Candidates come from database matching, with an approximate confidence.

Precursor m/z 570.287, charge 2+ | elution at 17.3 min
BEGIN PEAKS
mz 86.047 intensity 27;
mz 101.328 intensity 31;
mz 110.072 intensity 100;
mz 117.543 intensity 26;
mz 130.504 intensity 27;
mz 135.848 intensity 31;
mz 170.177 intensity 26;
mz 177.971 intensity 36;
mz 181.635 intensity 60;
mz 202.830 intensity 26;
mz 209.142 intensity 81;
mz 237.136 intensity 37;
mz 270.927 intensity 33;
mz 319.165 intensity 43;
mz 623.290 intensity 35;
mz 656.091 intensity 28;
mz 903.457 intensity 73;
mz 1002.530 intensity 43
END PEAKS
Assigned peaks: y3 = 319.165, y8 = 903.457, y9 = 1002.530, b2 = 237.136, b5 = 623.290, a2 = 209.142, H immonium = 110.072
First choice: HVEQEVVGDK (0.80)
Measured neutral mass: 1138.559 Da

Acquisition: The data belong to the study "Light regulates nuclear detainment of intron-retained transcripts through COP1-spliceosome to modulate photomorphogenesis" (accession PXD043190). The analysed material came from Arabidopsis thaliana. Cleaved with trypsin. Instrument used: Orbitrap Fusion. Fragmentation used: HCD.